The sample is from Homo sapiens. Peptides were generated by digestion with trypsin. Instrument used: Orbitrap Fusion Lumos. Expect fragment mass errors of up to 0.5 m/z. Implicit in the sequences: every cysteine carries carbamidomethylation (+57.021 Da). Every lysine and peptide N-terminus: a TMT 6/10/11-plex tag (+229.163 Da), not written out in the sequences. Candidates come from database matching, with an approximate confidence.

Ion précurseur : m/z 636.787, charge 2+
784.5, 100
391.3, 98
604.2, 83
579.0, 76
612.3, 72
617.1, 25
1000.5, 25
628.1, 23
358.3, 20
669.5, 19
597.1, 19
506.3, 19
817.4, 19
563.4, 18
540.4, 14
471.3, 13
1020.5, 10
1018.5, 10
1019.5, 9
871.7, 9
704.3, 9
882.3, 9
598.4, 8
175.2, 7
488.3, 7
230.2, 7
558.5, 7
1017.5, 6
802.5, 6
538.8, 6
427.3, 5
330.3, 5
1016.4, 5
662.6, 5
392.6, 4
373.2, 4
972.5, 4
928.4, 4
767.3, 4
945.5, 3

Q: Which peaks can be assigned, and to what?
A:
| m/z | ion |
|---|---|
| 175.2 | y(1) |
| 330.3 | a(1) |
| 358.3 | b(1) |
| 373.2 | y(3)-H2O |
| 391.3 | y(3) |
| 471.3 | b(2) |
| 488.3 | y(4)-H2O |
| 506.3 | y(4) |
| 540.4 | b(3)-H3PO4 |
| 628.1 | p-H2O^2 |
| 669.5 | b(4)-H3PO4 |
| 704.3 | y(6)-H3PO4 |
| 767.3 | b(4) |
| 784.5 | b(5)-H3PO4 |
| 802.5 | y(6) |
| 817.4 | y(7)-H3PO4 |
| 882.3 | b(5) |
| 1000.5 | b(7)-H3PO4 |

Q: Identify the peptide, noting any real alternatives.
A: {"QIS[Phospho]EDSER": "99%"}

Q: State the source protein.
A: Msx2-interacting protein (SPEN, Q96T58), residues 1250 to 1257.

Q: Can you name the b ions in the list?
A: b1, b2, b4 and b5.

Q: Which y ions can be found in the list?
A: y1, y3, y4 and y6.

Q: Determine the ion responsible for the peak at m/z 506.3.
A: Peak at m/z 506.3, assigned y(4): the last 4 residues (DSER), charge 1+.